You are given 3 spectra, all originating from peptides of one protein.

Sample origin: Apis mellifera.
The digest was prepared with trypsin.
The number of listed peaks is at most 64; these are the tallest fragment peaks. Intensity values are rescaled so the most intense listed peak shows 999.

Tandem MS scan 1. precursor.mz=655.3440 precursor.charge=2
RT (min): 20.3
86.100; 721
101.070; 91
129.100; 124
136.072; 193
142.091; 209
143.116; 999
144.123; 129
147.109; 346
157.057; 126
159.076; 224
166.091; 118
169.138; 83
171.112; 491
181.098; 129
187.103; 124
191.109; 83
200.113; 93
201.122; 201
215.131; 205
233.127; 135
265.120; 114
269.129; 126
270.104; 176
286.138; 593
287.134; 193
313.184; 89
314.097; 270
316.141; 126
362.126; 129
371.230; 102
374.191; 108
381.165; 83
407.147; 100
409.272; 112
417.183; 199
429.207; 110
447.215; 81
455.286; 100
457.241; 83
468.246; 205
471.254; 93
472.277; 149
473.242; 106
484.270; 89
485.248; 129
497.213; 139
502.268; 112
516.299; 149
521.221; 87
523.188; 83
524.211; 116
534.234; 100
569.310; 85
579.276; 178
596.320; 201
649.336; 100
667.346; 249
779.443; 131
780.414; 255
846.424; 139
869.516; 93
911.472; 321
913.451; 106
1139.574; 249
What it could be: {"GIDIMLAQSYAK": "secure"}
Peak labels:
86.100; 721 = ?
101.070; 91 = imm Q
129.100; 124 = y1-H2O
136.072; 193 = ?
142.091; 209 = ?
143.116; 999 = a2
144.123; 129 = ?
147.109; 346 = y1
157.057; 126 = ?
159.076; 224 = ?
166.091; 118 = ?
169.138; 83 = ?
171.112; 491 = b2
181.098; 129 = ?
187.103; 124 = ?
191.109; 83 = ?
200.113; 93 = ?
201.122; 201 = y2-NH3
215.131; 205 = ?
233.127; 135 = ?
265.120; 114 = ?
269.129; 126 = int(AQS-H2O)
270.104; 176 = ?
286.138; 593 = b3
287.134; 193 = int(AQS)
313.184; 89 = int(LAQ)
314.097; 270 = ?
316.141; 126 = ?
362.126; 129 = ?
371.230; 102 = ?
374.191; 108 = ?
381.165; 83 = ?
407.147; 100 = ?
409.272; 112 = ?
417.183; 199 = ?
429.207; 110 = ?
447.215; 81 = y8-H2O 2+
455.286; 100 = ?
457.241; 83 = ?
468.246; 205 = y4
471.254; 93 = ?
472.277; 149 = ?
473.242; 106 = int(IDIM)
484.270; 89 = ?
485.248; 129 = ?
497.213; 139 = ?
502.268; 112 = ?
516.299; 149 = ?
521.221; 87 = ?
523.188; 83 = ?
524.211; 116 = ?
534.234; 100 = ?
569.310; 85 = ?
579.276; 178 = y5-NH3
596.320; 201 = y5
649.336; 100 = y6-H2O
667.346; 249 = y6
779.443; 131 = ?
780.414; 255 = y7
846.424; 139 = ?
869.516; 93 = ?
911.472; 321 = y8
913.451; 106 = ?
1139.574; 249 = y10

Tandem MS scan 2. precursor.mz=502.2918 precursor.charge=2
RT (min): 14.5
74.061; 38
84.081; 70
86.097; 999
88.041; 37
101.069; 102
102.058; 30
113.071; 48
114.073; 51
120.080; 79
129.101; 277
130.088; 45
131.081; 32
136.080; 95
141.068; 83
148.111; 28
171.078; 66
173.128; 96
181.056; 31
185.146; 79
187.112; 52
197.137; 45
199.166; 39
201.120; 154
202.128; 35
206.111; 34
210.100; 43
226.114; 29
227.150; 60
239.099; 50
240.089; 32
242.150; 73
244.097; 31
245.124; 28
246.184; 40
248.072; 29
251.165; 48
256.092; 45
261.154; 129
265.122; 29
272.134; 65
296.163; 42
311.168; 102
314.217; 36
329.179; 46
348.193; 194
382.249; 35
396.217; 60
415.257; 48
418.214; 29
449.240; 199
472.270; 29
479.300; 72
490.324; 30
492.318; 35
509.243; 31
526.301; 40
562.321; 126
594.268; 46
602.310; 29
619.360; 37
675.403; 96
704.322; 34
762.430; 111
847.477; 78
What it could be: {"GALSIITSNK": "secure"}
Peak labels:
74.061; 38 = imm T
84.081; 70 = imm K-NH3
86.097; 999 = imm L/I
88.041; 37 = ?
101.069; 102 = a2
102.058; 30 = ?
113.071; 48 = ?
114.073; 51 = ?
120.080; 79 = ?
129.101; 277 = y1-H2O
130.088; 45 = y1-NH3
131.081; 32 = ?
136.080; 95 = ?
141.068; 83 = ?
148.111; 28 = ?
171.078; 66 = ?
173.128; 96 = int(LS-CO)
181.056; 31 = ?
185.146; 79 = ?
187.112; 52 = ?
197.137; 45 = ?
199.166; 39 = ?
201.120; 154 = int(LS)
202.128; 35 = ?
206.111; 34 = ?
210.100; 43 = ?
226.114; 29 = ?
227.150; 60 = ?
239.099; 50 = ?
240.089; 32 = ?
242.150; 73 = b3
244.097; 31 = ?
245.124; 28 = ?
246.184; 40 = ?
248.072; 29 = ?
251.165; 48 = ?
256.092; 45 = ?
261.154; 129 = y2
265.122; 29 = ?
272.134; 65 = ?
296.163; 42 = ?
311.168; 102 = b4-H2O
314.217; 36 = ?
329.179; 46 = b4
348.193; 194 = y3
382.249; 35 = ?
396.217; 60 = ?
415.257; 48 = int(SIIT)
418.214; 29 = ?
449.240; 199 = y4
472.270; 29 = ?
479.300; 72 = ?
490.324; 30 = ?
492.318; 35 = ?
509.243; 31 = ?
526.301; 40 = ?
562.321; 126 = y5
594.268; 46 = ?
602.310; 29 = ?
619.360; 37 = ?
675.403; 96 = y6
704.322; 34 = ?
762.430; 111 = y7
847.477; 78 = ?

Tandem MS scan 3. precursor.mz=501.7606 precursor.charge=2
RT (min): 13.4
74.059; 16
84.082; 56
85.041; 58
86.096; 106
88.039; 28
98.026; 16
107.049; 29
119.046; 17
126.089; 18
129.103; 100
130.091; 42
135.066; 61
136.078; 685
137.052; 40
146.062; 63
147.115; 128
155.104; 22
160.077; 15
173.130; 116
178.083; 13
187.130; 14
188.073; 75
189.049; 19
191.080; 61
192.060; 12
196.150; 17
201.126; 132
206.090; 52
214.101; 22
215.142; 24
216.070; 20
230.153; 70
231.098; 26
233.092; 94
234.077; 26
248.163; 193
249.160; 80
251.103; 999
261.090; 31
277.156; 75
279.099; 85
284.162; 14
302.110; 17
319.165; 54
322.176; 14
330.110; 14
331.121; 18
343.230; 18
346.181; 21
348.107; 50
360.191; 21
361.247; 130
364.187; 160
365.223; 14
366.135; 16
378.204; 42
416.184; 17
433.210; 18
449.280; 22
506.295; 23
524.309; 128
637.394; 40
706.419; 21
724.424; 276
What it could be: {"DYSIYLTK": "secure"}
Peak labels:
74.059; 16 = imm T
84.082; 56 = imm K-NH3
85.041; 58 = ?
86.096; 106 = imm L/I
88.039; 28 = a1
98.026; 16 = ?
107.049; 29 = ?
119.046; 17 = ?
126.089; 18 = ?
129.103; 100 = y1-H2O
130.091; 42 = y1-NH3
135.066; 61 = ?
136.078; 685 = imm Y
137.052; 40 = ?
146.062; 63 = ?
147.115; 128 = y1
155.104; 22 = ?
160.077; 15 = ?
173.130; 116 = int(SI-CO)
178.083; 13 = ?
187.130; 14 = ?
188.073; 75 = ?
189.049; 19 = ?
191.080; 61 = ?
192.060; 12 = ?
196.150; 17 = ?
201.126; 132 = int(SI)
206.090; 52 = ?
214.101; 22 = ?
215.142; 24 = int(LT)
216.070; 20 = ?
230.153; 70 = y2-H2O
231.098; 26 = ?
233.092; 94 = ?
234.077; 26 = ?
248.163; 193 = y2
249.160; 80 = int(IY-CO)
251.103; 999 = a2
261.090; 31 = b2-H2O
277.156; 75 = int(IY)
279.099; 85 = b2
284.162; 14 = ?
302.110; 17 = ?
319.165; 54 = ?
322.176; 14 = ?
330.110; 14 = ?
331.121; 18 = ?
343.230; 18 = y3-H2O
346.181; 21 = int(YSI-H2O)
348.107; 50 = ?
360.191; 21 = int(YLT-H2O)
361.247; 130 = y3
364.187; 160 = int(YSI)
365.223; 14 = ?
366.135; 16 = b3
378.204; 42 = int(YLT)
416.184; 17 = ?
433.210; 18 = ?
449.280; 22 = ?
506.295; 23 = y4-H2O
524.309; 128 = y4
637.394; 40 = y5
706.419; 21 = y6-H2O
724.424; 276 = y6

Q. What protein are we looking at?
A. Aspartate aminotransferase (412675, A0A7M7R6C8).

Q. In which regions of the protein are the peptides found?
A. GIDIMLAQSYAK (267-278), GALSIITSNK (288-297), DYSIYLTK (396-403).

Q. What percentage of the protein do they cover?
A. Coverage: 30 of 429 residues, 7%.